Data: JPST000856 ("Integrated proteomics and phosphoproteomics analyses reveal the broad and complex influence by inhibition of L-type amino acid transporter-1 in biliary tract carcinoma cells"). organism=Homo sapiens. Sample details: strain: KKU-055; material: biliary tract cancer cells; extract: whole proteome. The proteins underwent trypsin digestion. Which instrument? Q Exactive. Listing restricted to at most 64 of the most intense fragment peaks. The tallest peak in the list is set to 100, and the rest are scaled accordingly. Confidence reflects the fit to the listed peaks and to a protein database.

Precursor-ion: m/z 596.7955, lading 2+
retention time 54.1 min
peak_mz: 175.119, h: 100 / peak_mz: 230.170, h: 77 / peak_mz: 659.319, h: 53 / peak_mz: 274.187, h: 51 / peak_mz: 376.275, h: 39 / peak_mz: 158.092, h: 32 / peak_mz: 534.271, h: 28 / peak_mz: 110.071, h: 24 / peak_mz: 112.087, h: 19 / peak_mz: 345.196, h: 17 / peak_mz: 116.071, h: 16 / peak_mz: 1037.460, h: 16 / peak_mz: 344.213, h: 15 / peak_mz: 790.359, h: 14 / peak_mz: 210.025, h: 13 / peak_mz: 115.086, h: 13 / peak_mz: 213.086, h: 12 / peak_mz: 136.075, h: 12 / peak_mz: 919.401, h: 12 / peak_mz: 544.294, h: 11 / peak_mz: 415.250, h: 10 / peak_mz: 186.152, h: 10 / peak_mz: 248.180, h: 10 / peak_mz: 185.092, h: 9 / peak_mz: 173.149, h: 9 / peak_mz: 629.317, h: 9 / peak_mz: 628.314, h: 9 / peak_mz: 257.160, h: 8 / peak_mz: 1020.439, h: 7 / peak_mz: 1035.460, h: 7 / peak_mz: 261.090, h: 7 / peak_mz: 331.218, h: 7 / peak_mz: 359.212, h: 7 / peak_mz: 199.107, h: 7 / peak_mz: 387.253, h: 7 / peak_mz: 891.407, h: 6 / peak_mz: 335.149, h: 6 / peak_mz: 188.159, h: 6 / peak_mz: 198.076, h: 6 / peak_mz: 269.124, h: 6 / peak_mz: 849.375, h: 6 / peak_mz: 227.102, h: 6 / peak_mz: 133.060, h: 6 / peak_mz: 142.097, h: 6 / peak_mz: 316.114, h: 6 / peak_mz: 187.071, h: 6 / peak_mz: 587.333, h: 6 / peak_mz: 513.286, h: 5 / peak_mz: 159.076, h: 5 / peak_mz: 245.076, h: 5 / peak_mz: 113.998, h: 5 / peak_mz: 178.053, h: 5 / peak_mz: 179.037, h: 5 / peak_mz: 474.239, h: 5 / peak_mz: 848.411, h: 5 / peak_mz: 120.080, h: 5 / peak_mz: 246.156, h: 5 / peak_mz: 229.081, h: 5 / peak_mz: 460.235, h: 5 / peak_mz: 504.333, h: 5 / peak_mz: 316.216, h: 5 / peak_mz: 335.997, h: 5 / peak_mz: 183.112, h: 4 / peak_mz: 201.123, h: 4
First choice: [TMT6plex]-NAEDMEVR
Assignment confidence: 0.99
Modifications: a TMT 6/10/11-plex tag on the N-terminus | Formula: C45[13C]4H82N13[15N]O18S | Calculated mass: 1191.5757 Da | Precursor error: +0.6 ppm | Backbone bonds with an ion: 7 of 7 | Order not fixed by the main ion series: none
Identified fragments: 112.09 [R-NH3 immonium]; 158.09 [y1-NH3]; 175.12 [y1]; 230.17 [intact tag]; 245.08 [internal ED]; 257.16 [y2-NH3]; 261.09 [internal ME]; 274.19 [y2]; 316.11 [internal AED]; 316.22 [a1]; 344.21 [b1]; 387.25 [a2]; 415.25 [b2]; 534.27 [y4]; 544.29 [b3]; 659.32 [b4]; 790.36 [b5]; 849.38 [y7]; 891.41 [a6]; 919.40 [b6]